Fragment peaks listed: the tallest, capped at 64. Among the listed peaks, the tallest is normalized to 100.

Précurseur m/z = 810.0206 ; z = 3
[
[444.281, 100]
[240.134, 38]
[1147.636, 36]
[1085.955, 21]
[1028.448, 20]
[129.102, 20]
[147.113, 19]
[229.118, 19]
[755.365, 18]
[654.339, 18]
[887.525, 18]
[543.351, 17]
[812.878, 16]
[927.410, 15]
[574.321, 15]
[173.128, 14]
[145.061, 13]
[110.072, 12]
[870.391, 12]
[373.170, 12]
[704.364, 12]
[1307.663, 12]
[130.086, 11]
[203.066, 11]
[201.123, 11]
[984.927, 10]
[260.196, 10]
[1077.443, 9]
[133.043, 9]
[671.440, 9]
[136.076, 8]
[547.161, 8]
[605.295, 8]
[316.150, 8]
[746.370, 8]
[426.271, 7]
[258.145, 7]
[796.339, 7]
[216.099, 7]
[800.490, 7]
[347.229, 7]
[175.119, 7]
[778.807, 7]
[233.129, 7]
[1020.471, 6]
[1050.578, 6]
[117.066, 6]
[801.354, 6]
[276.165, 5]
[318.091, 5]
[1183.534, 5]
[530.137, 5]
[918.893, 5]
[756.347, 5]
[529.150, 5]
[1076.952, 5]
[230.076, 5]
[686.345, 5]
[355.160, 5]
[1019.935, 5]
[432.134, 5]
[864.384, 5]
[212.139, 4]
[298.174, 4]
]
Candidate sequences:
  GSLDSDNDDSDC[Carbamidomethyl]PYSEKVPSIK | 99%
Elemental formula: C99H154N26O43S
Precursor error: +0.7 ppm
Bonds covered: 19 of 21
Protein: Electrogenic sodium bicarbonate cotransporter 1 (Slc4a4, O88343)
Residues: 1025-1046
Taxon: Mus musculus
Observed mass: 2427.040 Da
Residues whose order the peaks leave open: G1-S2, S10-D11
Annotation: 117.066 [a2], 129.102 [y1-H2O], 130.086 [y1-NH3], 133.043 [C(cam) immonium], 136.076 [Y immonium], 145.061 [b2], 147.113 [y1], 173.128 [SL-CO internal], 201.123 [SL internal], 203.066 [DS internal], 229.118 [LD internal], 230.076 [DN internal], 240.134 [b3-H2O], 258.145 [b3], 260.196 [y2], 298.174 [PSI internal], 316.150 [SLD internal], 318.091 [DSD internal], 347.229 [y3], 355.160 [b4-H2O], 373.170 [b4], 426.271 [y4-H2O], 432.134 [DSDN internal], 444.281 [y4], 543.351 [y5], 574.321 [y10++], 605.295 [PYSEK internal], 654.339 [y11++], 671.440 [y6], 704.364 [PYSEKV internal], 755.365 [y13++], 800.490 [y7], 812.878 [y14++], 870.391 [y15++], 887.525 [y8], 918.893 [y16-NH3++], 927.410 [y16++], 984.927 [y17++], 1019.935 [y18-NH3++], 1028.448 [y18++], 1050.578 [y9], 1076.952 [y19-H2O++], 1077.443 [y19-NH3++], 1085.955 [y19++], 1147.636 [y10], 1307.663 [y11]

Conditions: Derived from Mus musculus. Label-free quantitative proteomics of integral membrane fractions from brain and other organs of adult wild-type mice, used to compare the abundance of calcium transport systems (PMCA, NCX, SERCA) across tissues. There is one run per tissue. Sample conditions: genotype: wild type; material: kidney; extract: integral membrane fraction (carbonate-extracted); time: adult. Protease used: trypsin.